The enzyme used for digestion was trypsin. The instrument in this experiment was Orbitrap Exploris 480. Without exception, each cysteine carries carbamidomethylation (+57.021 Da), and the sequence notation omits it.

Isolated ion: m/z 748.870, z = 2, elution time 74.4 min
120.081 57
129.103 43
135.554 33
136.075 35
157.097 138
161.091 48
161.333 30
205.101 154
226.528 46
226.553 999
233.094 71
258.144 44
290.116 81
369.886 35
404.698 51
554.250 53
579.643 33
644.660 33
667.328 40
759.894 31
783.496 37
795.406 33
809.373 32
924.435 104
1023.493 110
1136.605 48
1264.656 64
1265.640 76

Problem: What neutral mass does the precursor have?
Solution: 1495.725 Da = 2 × (m/z − 1.00728).

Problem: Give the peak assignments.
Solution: y4 at 554.250, y5 at 667.328, y7 at 924.435, y8 at 1023.493, y9 at 1136.605, y11 at 1264.656, b2 at 233.094, b3 at 290.116, y1-H2O at 129.103, y2-H2O at 258.144, a2 at 205.101, immonium Y at 136.075

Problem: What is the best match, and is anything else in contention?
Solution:
* TMGAIVEQLYDEK | 0.99

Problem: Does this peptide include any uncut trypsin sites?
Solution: None.

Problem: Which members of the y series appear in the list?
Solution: y4, y5, y7, y8, y9 and y11.